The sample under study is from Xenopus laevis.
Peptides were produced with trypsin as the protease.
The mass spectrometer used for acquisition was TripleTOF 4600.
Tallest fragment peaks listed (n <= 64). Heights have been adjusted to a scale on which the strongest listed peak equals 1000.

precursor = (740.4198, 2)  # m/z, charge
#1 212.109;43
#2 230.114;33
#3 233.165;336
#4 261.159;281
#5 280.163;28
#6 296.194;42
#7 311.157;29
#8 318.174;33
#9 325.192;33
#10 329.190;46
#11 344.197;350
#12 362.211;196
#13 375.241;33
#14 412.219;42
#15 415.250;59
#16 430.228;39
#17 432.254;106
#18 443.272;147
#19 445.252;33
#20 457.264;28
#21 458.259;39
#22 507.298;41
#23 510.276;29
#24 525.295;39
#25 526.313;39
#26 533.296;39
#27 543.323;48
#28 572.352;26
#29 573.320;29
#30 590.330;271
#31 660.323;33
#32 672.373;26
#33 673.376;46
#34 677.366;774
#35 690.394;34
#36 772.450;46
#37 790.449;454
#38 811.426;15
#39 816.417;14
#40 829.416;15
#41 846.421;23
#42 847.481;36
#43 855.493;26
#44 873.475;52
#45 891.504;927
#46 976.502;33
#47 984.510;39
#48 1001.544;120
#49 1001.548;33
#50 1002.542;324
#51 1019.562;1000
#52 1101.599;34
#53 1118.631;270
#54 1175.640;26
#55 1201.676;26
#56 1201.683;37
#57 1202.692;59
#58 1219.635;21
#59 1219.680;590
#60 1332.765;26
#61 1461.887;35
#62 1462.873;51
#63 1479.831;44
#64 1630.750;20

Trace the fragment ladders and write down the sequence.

For the precursor at m/z 740.4198 in charge state 2+, the neutral mass is 1478.825 Da.

y fragments, read from the C-terminus, starting with one water and one proton (19.018):
y? 375.241: +356.223 = an unassigned stretch
y? 432.254: +57.013 = G
y? 590.330: +158.076 = a gap consistent with A + S, or G + T
y? 677.366: +87.036 = S
y? 790.449: +113.083 = L/I
y? 891.504: +101.055 = T
y? 1019.562: +128.058 = Q
y? 1118.631: +99.069 = V
y? 1219.680: +101.049 = T
y? 1332.765: +113.085 = L/I
Step from the final y ion to the whole peptide (MH+): 147.07 = F

Starting from a proton (1.007), the b series reads from the N-terminus:
b2 261.159: +260.152 = a gap consistent with F + L/I
b3 362.211: +101.052 = T
b? 690.394: +328.183 = an unassigned stretch

Result: FLTVQTLS<158.076>G<356.223>, incomplete where a mass is shown. Read L as L or I.

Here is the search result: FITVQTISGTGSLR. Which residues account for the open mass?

158.076 Da is GT, whose residues add up to 158.069.
356.223 Da is SLR, whose residues add up to 356.217.
The peptide's calculated mass is 1478.809 Da.

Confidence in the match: secure, 99%
Peak labels: 375.241 [y3], 432.254 [y4], 590.330 [y6], 677.366 [y7], 790.449 [y8], 891.504 [y9], 1019.562 [y10], 510.276 [y10²⁺], 1118.631 [y11], 1219.680 [y12], 1332.765 [y13], 261.159 [b2], 362.211 [b3], 690.394 [b6], 772.450 [y8-H2O], 1001.544 [y10-H2O], 1002.542 [y10-NH3], 1101.599 [y11-NH3], 1201.676 [y12-H2O], 344.197 [b3-H2O], 443.272 [b4-H2O], 672.373 [b6-H2O], 673.376 [b6-NH3], 873.475 [b8-NH3], 233.165 [a2], 1479.831 [parent]